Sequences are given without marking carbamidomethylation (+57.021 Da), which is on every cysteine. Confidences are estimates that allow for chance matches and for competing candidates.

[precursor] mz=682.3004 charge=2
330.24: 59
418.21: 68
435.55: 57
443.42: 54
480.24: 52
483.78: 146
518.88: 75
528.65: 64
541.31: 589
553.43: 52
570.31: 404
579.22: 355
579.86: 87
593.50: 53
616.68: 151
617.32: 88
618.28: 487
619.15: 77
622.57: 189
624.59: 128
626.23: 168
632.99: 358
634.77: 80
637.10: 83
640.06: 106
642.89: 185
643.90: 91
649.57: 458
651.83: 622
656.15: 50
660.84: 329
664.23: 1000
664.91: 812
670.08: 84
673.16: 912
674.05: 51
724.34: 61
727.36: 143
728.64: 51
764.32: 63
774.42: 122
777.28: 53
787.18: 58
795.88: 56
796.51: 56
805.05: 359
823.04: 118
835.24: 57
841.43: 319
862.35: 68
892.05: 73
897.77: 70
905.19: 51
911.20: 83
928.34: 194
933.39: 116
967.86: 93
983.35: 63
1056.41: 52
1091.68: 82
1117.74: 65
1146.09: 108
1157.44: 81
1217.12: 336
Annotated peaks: 541.31 [y4]; 640.06 [y5 +V]; 727.36 [y6 +S]; 841.43 [y7 +N]; 928.34 [y8 +S]; 1056.41 [y9 +Q]; 528.65 [y9^2+]; 1157.44 [y10 +T]; 579.22 [y10^2+]; 637.10 [b5]; 724.34 [b6 +S]; 983.35 [b8 +VC]; 418.21 [b3-18]; 673.16 [parent-18^2+]
Best match: [Carbamyl]-YTQSNSVCYAK
Estimated confidence: 85%
Other possibilities: anything else (15%)
PTMs: carbamylation on the N-terminus
Elemental formula: C57H86N16O21S
Theoretical neutral mass: 1362.5874 Da
Mass error: -0.9 ppm
Explained intensity: 26%
Bond coverage: 8 of 10
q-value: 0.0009
Organism: Mus musculus
Precursor neutral mass: 1362.586 Da
Stretches of unproven order: Y9-K11

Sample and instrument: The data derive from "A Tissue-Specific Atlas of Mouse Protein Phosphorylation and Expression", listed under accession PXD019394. The sample was taken from Mus musculus. Sample conditions: run type: fraction series; material: testis; extract: phosphopeptides, SCX-IMAC enrichment; fraction: 3. The proteins had been digested by trypsin. The instrument was LTQ Orbitrap, and the fragmentation method was CID. Low-resolution MS/MS; allow 0.5 m/z on fragment masses.